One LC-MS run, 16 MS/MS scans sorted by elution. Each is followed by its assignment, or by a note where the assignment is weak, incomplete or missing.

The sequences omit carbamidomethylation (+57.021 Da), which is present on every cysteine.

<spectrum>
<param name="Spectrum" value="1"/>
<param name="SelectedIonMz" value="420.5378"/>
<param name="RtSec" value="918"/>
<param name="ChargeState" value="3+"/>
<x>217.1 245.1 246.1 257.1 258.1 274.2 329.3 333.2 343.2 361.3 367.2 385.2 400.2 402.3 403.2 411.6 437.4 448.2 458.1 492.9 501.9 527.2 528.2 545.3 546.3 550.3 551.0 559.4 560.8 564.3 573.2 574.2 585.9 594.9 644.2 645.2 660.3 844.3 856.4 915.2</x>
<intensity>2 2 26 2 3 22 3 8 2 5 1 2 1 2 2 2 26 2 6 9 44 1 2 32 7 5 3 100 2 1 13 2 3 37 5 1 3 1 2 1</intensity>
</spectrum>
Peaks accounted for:
274.2: y2
361.3: y3
448.2: y4
545.3: y5
660.3: y6
437.4: y8 2+
501.9: y9 2+
559.4: y10 2+
594.9: y11 2+
258.1: b3
492.9: y9-H2O 2+
550.3: y10-H2O 2+
585.9: y11-H2O 2+
546.3: y5 iso1
Sequence: AADEGRDPSSVR 99%
Formula: C49H82N18O21; Precursor neutral mass: 1258.592 Da; Residues whose order the peaks leave open: G5-R6, V11-R12

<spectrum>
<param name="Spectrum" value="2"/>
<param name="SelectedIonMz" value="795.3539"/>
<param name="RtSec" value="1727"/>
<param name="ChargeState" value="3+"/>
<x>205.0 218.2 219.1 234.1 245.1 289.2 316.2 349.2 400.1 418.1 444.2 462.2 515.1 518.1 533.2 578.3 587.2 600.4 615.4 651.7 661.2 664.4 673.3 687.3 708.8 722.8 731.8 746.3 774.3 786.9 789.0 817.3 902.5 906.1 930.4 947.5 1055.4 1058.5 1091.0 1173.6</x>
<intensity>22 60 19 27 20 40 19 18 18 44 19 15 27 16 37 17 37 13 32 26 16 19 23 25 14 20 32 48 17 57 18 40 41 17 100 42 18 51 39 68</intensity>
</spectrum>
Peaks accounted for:
234.1: y2
349.2: y3
1055.4: y18 2+
205.0: b2
444.2: b5-H2O or y4-H2O
462.2: y4 or b5
Sequence: GM(+15.99)ADAISYRGPDDEQYHIDSK 90%
Formula: C100H150N28O38S; Precursor neutral mass: 2383.040 Da; Residues whose order the peaks leave open: G1-M2, D4-I18, S20-K21

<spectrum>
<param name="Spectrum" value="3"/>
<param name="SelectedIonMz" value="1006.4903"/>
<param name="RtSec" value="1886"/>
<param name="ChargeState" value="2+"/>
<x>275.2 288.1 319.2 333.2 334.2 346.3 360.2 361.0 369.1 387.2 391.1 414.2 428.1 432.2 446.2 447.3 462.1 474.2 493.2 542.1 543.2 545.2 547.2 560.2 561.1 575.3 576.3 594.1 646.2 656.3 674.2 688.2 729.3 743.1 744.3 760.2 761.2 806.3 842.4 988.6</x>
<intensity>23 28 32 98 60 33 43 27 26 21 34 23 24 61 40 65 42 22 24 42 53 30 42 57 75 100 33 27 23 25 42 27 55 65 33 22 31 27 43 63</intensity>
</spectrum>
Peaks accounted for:
275.2: y2
346.3: y3
493.2: y4
594.1: y5
288.1: b3
387.2: b4
547.2: b5
369.1: b4-H2O
Sequence: ADTVCIHGDGAHALTFAQK 90%
Formula: C86H134N26O28S; Precursor neutral mass: 2010.966 Da; Residues whose order the peaks leave open: A1-T3, I6-L14, Q18-K19

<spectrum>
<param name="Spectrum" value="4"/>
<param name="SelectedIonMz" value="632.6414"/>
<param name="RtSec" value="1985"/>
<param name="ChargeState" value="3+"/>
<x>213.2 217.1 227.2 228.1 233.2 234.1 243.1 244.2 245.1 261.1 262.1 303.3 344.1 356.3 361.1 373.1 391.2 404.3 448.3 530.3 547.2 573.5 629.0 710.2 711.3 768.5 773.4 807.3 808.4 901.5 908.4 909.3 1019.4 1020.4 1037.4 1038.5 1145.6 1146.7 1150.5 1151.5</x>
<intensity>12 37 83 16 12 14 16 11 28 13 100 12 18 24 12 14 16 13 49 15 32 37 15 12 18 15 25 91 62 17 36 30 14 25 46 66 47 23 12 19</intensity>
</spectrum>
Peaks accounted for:
303.3: y2
530.3: y4
773.4: y6
901.5: y7
1145.6: y9
573.5: y9 2+
711.3: y11 2+
768.5: y12 2+
262.1: b2
361.1: b3
629.0: y10-H2O 2+
245.1: b2-NH3
344.1: b3-NH3
234.1: a2
1146.7: y9 iso1
Sequence: FNVNM(+15.99)EPFQNENIRK 99%
Formula: C82H126N24O26S; Precursor neutral mass: 1894.902 Da; Residues whose order the peaks leave open: F1-N2, M5-E6, P7-F8, N10-E11, N12-I13, R14-K15

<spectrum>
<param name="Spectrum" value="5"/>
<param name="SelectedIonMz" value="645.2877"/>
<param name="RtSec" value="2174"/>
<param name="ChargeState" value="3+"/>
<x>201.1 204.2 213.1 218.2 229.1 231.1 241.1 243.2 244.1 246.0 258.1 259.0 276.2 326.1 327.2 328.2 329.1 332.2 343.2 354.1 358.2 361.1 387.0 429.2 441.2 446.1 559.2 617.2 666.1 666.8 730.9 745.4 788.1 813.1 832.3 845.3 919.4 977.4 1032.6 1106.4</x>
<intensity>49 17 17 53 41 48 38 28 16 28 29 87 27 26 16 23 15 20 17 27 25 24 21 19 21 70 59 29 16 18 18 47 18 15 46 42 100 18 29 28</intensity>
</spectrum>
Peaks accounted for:
276.2: y2
617.2: y10 2+
666.8: y11 2+
730.9: y12 2+
845.3: y14 2+
246.0: b2
361.1: b3
258.1: y2-H2O
229.1: b2-NH3
343.2: b3-H2O
218.2: a2
Sequence: NMDLEVNNHM(+15.99)AMLEEK 50%; alternatively NMDLEVNNHMAM(+15.99)LEEK 35%
Precursor neutral mass: 1932.841 Da

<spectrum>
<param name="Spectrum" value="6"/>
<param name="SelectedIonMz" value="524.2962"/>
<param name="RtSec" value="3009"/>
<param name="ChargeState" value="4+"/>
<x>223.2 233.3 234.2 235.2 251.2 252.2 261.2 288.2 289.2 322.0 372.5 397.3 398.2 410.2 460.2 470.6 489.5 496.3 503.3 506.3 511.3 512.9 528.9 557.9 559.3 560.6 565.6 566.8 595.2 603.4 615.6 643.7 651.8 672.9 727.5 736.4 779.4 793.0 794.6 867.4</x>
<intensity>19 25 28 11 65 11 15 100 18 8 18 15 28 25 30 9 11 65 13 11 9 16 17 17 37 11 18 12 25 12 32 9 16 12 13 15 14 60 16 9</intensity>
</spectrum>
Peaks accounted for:
288.2: y2
460.2: y4
559.3: y5
489.5: y9 2+
557.9: y10 2+
410.2: y11 3+
528.9: y14 3+
615.6: y16 3+
251.2: b2
398.2: b3
511.3: b4
867.4: b7
223.2: a2
397.3: y7 2+ or b10 3+
Sequence: LHFLLQDLHALPHVGDIR 99%
Formula: C97H152N28O24; Precursor neutral mass: 2093.156 Da; Residues whose order the peaks leave open: L1-H2, L5-D7, A10-H13, G15-D16, I17-R18

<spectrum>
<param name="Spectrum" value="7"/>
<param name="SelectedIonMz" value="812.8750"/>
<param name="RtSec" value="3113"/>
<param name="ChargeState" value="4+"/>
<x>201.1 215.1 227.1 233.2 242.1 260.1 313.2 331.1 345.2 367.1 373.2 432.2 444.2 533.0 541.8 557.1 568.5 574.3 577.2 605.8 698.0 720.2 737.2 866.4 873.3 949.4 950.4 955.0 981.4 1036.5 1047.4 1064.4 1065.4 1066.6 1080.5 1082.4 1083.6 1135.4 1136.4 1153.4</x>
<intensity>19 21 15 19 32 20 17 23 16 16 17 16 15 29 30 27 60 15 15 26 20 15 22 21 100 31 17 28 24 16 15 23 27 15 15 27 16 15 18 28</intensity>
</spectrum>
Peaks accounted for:
367.1: y3
949.4: y8
1080.5: y9
873.3: y15 2+
557.1: b5
1065.4: b9
1047.4: b9-H2O
950.4: y8 iso1
Sequence: IAEDQPYTFLYYPNNHMAMPENLEGYK 60%
Precursor neutral mass: 3247.471 Da

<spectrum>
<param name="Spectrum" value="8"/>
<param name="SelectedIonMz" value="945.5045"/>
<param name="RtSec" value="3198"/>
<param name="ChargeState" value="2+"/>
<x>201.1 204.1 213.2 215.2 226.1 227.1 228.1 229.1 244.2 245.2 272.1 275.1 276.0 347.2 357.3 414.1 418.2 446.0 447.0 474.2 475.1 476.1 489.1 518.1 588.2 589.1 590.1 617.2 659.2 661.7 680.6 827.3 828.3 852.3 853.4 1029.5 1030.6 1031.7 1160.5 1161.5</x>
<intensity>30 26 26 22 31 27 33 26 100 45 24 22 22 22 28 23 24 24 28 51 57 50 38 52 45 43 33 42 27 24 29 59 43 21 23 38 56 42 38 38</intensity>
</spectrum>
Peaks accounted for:
204.1: y2
275.1: y3
518.1: y5
617.2: y6
827.3: y8
1160.5: y11
588.2: b7
659.2: b8
489.1: a6
Sequence: VAAGAM(+15.99)AAAGYIPIVGWAGK 90%
Formula: C87H136N22O23S; Precursor neutral mass: 1888.994 Da; Residues whose order the peaks leave open: V1-A7, G10-I12, P13-I14, G16-W17, G19-K20

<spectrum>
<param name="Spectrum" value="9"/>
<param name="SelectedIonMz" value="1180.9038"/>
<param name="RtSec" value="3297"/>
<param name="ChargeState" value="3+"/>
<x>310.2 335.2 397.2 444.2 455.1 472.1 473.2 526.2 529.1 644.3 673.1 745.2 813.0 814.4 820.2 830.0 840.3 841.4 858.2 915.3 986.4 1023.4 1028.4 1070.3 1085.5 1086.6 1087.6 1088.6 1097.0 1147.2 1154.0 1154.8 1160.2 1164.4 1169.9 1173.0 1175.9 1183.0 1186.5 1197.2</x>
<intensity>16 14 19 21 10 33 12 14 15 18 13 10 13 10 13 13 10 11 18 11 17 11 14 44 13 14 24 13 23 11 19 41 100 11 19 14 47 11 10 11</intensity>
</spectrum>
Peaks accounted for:
310.2: y2
397.2: y3
526.2: y4
673.1: y5
820.2: y6
335.2: b3
472.1: b4
529.1: b5
644.3: b6
745.2: b7
858.2: b8
915.3: b9
986.4: b10
1085.5: b11
1028.4: b20 2+
1097.0: b21 2+
455.1: b4-NH3
840.3: b8-H2O
841.4: b8-NH3
444.2: a4
1087.6: y9 or b21-H2O 2+
473.2: b4 iso1
Sequence: NGYHGDTIGAVSVGSIELFHHVYGPLM(+15.99)FESYK 99%
Formula: C162H234N40O48S; Precursor neutral mass: 3539.690 Da; Residues whose order the peaks leave open: N1-Y3, S12-H20, V22-L26, Y31-K32

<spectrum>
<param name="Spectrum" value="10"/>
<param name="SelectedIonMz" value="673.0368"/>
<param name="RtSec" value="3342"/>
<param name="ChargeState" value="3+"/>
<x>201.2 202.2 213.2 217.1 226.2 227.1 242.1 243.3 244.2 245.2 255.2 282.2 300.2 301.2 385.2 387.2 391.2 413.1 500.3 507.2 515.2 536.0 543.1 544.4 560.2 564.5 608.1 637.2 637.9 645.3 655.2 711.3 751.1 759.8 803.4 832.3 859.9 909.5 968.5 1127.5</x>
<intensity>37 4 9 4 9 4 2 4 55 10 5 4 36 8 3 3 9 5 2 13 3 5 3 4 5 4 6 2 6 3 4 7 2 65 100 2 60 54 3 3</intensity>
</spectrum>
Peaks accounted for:
244.2: y2
391.2: y3
544.4: y9 2+
759.8: y13 2+
803.4: y14 2+
859.9: y15 2+
201.2: b2
300.2: b3
413.1: b4
500.3: b5
515.2: b10 2+
226.2: y2-H2O
282.2: b3-H2O
Sequence: SIVISPFGEVRPCALFPK 99%
Formula: C94H149N23O24S; Precursor neutral mass: 2016.089 Da; Residues whose order the peaks leave open: S1-I2, P6-E9, R11-L15, P17-K18

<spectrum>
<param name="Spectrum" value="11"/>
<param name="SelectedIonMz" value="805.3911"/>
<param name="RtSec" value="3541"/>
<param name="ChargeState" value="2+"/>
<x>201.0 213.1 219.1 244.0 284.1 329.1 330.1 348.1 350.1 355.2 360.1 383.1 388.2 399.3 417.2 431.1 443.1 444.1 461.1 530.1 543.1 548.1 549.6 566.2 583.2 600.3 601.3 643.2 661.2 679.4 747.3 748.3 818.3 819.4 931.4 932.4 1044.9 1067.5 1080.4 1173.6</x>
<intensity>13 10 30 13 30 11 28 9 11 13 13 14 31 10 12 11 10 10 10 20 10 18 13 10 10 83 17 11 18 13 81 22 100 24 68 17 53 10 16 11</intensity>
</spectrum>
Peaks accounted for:
388.2: y3
600.3: y5
747.3: y6
818.3: y7
931.4: y8
1044.9: y9
1173.6: y10
219.1: b2
350.1: b3
566.2: b5
679.4: b6
201.0: b2-H2O
548.1: b5-H2O
661.2: b6-H2O
601.3: y5 iso1
748.3: y6 iso1
819.4: y7 iso1
932.4: y8 iso1
Sequence: SMMSELLAFPDVNR 99%
Formula: C69H112N18O22S2; Precursor neutral mass: 1608.768 Da; Residues whose order the peaks leave open: S1-M2, P10-D11, V12-R14

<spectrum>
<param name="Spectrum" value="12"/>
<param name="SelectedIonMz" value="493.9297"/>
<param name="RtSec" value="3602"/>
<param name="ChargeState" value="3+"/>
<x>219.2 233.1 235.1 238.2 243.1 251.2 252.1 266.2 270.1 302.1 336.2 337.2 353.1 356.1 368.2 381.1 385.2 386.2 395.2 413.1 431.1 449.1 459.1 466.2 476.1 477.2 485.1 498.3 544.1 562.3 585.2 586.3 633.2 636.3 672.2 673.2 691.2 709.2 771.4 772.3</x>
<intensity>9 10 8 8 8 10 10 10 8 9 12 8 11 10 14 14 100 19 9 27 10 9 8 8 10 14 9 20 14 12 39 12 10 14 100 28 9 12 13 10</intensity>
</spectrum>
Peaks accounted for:
385.2: y3
498.3: y4
585.2: y5
672.2: y6
771.4: y7
431.1: b4
562.3: b5
709.2: b6
270.1: y2-H2O
368.2: y3-NH3
243.1: b2-H2O
356.1: b3-H2O
413.1: b4-H2O
544.1: b5-H2O
233.1: a2
586.3: y5 iso1
673.2: y6 iso1
Sequence: EMLGMFVSSLPIR 99%
Formula: C66H110N16O18S2; Precursor neutral mass: 1478.767 Da; Residues whose order the peaks leave open: E1-G4, P11-R13

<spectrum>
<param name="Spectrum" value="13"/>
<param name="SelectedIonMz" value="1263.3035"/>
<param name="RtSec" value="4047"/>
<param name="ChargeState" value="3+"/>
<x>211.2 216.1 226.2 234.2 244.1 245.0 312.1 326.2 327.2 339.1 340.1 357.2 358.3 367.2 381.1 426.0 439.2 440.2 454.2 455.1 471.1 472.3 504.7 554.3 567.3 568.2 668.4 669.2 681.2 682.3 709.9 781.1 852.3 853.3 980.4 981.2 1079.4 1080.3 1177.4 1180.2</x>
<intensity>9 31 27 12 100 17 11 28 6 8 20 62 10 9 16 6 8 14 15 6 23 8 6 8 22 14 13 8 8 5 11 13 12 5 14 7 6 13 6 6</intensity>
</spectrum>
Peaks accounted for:
234.2: y2
381.1: y3
567.3: y5
668.4: y6
852.3: y8
980.4: y9
1079.4: y10
709.9: y13 2+
244.1: b2
357.2: b3
471.1: b4
681.2: b6
226.2: b2-H2O
339.1: b3-H2O
340.1: b3-NH3
454.2: b4-NH3
216.1: a2
358.3: b3 iso1
455.1: b4-NH3 iso1
853.3: y8 iso1
Sequence: NEINPLDIQYVMAHSTGSNLGDPLEVQALTSVFSK 90%
Formula: C166H263N43O56S; Precursor neutral mass: 3786.889 Da; Residues whose order the peaks leave open: N1-E2, P5-L6, D7-D22, P23-E25, A28-L29, S31-V32, S34-K35

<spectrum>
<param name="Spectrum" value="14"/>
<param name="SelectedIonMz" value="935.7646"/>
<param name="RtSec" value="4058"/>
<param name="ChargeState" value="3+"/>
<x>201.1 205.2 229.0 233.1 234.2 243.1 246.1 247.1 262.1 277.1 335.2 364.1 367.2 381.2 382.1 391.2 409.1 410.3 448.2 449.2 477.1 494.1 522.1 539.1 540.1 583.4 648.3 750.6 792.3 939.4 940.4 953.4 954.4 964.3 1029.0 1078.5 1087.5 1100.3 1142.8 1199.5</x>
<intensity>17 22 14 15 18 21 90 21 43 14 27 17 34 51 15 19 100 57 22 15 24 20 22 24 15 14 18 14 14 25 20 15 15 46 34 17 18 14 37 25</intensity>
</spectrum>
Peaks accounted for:
522.1: y4
262.1: y4 2+
750.6: y6
1078.5: y19 2+
1142.8: b21 2+
Sequence: TNTEM(+15.99)GNVQAVMDGDIDTFIDAYLR 40%; alternatively TNTEMGNVQAVM(+15.99)DGDIDTFIDAYLR 15%
Precursor neutral mass: 2804.272 Da

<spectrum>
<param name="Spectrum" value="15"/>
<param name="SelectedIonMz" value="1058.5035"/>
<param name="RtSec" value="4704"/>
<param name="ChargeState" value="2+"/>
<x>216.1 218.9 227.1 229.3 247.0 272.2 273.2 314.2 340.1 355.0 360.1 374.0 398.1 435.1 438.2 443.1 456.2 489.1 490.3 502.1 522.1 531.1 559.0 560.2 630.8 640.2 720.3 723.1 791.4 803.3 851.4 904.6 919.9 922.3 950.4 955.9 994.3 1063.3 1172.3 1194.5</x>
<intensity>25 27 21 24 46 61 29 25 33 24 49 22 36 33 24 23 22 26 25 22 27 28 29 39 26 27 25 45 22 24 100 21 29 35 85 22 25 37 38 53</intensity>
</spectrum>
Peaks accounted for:
720.3: y6
851.4: y7
950.4: y8
1063.3: y9
1194.5: y10
247.0: b2
360.1: b3
489.1: b4
560.2: b5
723.1: b6
922.3: b8
218.9: a2
Sequence: DMLEAYQAMLVMTELAMR 99%
Formula: C90H150N22O28S4; Precursor neutral mass: 2114.992 Da; Residues whose order the peaks leave open: D1-M2, Q7-A8, T13-R18

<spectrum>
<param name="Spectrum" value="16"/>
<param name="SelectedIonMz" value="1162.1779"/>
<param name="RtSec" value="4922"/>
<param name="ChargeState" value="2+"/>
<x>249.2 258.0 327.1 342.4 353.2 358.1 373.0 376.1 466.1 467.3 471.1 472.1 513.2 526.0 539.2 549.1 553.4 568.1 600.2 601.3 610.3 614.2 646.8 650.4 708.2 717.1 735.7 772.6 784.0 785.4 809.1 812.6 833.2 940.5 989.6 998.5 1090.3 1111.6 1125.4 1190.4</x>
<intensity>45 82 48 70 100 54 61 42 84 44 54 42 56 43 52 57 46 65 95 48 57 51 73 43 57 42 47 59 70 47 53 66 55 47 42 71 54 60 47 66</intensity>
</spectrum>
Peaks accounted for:
513.2: y4
600.2: y5
998.5: y9
1111.6: y10
258.0: b3
610.3: b7
601.3: y5 iso1
Sequence: GISPAALIIGSTMLITALSPQIR 90%
Formula: C104H183N27O30S; Precursor neutral mass: 2322.341 Da; Residues whose order the peaks leave open: G1-S3, P4-L7, I8-M13, I15-L18, P20-R23

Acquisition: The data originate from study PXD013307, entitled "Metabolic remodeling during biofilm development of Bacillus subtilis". The specimen is from Bacillus subtilis subsp. subtilis NCIB 3610 = ATCC 6051 = DSM 10. Sample conditions: strain: NCIB 3610; material: pellicle biofilm cells; time: 32 h. Digested with trypsin. Fragmentation method: HCD. Low-resolution MS/MS; allow 0.5 m/z on fragment masses.